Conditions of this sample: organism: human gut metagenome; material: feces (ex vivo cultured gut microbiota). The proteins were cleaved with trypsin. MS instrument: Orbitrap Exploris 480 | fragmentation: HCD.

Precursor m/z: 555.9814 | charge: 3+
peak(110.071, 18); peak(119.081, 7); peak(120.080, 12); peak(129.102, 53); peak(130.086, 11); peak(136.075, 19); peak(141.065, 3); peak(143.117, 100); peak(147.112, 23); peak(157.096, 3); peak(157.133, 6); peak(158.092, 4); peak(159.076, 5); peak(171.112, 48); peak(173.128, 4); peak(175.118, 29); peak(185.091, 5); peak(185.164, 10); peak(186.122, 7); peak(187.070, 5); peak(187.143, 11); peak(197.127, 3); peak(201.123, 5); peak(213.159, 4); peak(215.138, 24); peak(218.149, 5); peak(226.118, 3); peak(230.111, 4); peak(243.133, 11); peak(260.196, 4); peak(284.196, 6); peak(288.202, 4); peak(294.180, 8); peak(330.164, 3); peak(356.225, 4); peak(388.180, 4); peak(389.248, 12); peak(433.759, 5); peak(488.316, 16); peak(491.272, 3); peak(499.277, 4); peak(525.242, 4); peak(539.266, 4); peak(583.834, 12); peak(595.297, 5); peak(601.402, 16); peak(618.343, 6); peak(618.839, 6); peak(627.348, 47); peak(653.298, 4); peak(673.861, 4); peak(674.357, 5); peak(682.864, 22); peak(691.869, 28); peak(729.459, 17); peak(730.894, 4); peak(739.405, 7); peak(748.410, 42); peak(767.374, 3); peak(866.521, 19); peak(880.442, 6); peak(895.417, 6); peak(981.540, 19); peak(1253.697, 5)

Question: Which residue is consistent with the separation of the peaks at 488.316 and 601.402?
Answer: The two peaks differ by 113.086; this matches leucine or isoleucine (L/I), residue mass 113.084.

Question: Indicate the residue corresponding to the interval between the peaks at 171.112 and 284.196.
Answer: The gap is 113.084, which matches leucine or isoleucine (L/I), residue mass 113.084.

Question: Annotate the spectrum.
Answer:
175.118,y1 +R
288.202,y2 +L
389.248,y3 +T
488.316,y4 +V
601.402,y5 +I
729.459,y6 +Q
866.521,y7 +H
433.759,y7^2
981.540,y8 +D
491.272,y8^2
583.834,y10^2 +GK
1253.697,y11 +S
627.348,y11^2
691.869,y12^2 +E
748.410,y13^2 +L
499.277,y13^3
171.112,b2 +AV
284.196,b3 +L
158.092,y1-NH3
186.122,y3-H2O^2
356.225,y6-H2O^2
618.343,y11-H2O^2
618.839,y11-NH3^2
682.864,y12-H2O^2
739.405,y13-H2O^2
143.117,a2
173.128,int VT-CO
185.164,int VL-CO
187.143,int TL-CO
197.127,int TL-H2O
201.123,int VT
213.159,int VL
215.138,int TL
243.133,int LE
330.164,int LES
388.180,int SGKD
110.071,Imm-H

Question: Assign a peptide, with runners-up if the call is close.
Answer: AVLESGKDHQIVTLR
Est. probability: 0.99